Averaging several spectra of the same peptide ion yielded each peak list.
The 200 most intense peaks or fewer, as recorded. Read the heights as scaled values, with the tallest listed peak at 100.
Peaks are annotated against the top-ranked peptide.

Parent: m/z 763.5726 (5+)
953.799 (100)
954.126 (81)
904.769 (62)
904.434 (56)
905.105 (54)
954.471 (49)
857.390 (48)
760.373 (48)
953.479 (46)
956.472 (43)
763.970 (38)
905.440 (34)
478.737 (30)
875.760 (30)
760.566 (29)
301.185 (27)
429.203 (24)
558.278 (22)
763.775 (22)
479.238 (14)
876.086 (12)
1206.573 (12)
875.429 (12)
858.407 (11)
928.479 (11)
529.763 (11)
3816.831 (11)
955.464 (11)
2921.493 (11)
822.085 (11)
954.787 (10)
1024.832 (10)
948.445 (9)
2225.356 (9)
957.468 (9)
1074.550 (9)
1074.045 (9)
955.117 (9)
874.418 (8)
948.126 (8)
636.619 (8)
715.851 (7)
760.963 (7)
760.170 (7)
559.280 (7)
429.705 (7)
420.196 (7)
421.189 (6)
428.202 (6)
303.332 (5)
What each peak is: 301.19 y3, 1074.05 y19^2+, 822.09 y22^3+, 875.43 y23^3+, 904.43 y24^3+, 953.48 y25^3+, 558.28 b4, 857.39 b7, 429.20 b7^2+, 956.47 b8, 478.74 b8^2+, 420.20 b7-18^2+, 928.48 a8, 760.17 precursor-17^5+, 429.71 b7^2+ 13C, 479.24 b8^2+ 13C, 559.28 b4 13C, 858.41 b7 13C, 875.76 y23^3+ 13C, 876.09 y23^3+ 13C2, 904.77 y24^3+ 13C, 905.11 y24^3+ 13C2, 905.44 y24^3+ 13C3, 953.80 y25^3+ 13C, 954.13 y25^3+ 13C2, 954.47 y25^3+ 13C3, 957.47 b8 13C, 1074.55 y19^2+ 13C
Proposed sequence: SRWQQGNVFSC[Carbamidomethyl]SVMHEALHNHYTQKSLSLSPGK
Confidence: good, 90%
Modifications: carbamidomethylation on C11
Intensity explained: 74%
Bonds covered: 8 of 32
Order taken from the database: S1-Q4, Q5-N7, S12-M14, H15-S30, P31-K33

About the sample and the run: Fragmentation was carried out by HCD.